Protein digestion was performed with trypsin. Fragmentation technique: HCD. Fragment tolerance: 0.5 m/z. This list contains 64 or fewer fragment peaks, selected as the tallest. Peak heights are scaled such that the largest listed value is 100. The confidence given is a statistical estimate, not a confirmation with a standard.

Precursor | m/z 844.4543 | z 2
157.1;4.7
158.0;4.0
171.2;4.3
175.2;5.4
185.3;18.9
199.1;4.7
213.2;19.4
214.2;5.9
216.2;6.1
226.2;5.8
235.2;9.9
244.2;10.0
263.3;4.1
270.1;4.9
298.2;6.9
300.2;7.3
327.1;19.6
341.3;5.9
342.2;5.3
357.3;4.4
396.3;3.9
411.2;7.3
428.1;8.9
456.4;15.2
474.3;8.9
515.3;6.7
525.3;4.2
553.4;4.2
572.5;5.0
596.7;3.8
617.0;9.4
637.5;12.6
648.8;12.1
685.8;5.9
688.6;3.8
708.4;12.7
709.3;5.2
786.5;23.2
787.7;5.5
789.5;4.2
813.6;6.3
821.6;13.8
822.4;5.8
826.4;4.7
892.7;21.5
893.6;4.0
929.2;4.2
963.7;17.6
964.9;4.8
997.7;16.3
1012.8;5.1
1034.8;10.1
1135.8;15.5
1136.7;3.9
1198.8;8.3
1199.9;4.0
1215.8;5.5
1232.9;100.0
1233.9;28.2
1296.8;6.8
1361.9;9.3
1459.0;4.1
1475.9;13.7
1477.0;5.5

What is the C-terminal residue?
Arginine, i.e. R.

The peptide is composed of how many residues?
A total of 16 residues.

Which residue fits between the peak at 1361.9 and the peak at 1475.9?
Gap: 114.0 | Match: asparagine (N) | Residue mass: 114.0

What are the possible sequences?
VINEPTAAALAYGLER
Estimated confidence: confident
Lower-ranked matches: nothing close

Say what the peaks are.
175.2 is y1, 185.3 is a2, 213.2 is b2, 456.4 is b4, 474.3 is y4, 553.4 is b5, 617.0 is y12++, 637.5 is y5 or b6-NH3, 708.4 is y6 or b7-NH3, 821.6 is y7, 822.4 is y7 isotope, 892.7 is y8, 893.6 is y8 isotope, 963.7 is y9, 964.9 is y9 isotope, 1034.8 is y10, 1135.8 is y11, 1136.7 is y11 isotope, 1215.8 is y12-NH3, 1232.9 is y12, 1233.9 is y12 isotope, 1361.9 is y13, 1475.9 is y14, 1477.0 is y14 isotope

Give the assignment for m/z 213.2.
Ion b2 is the peak at m/z 213.2: the first 2 residues (VI), charge 1+.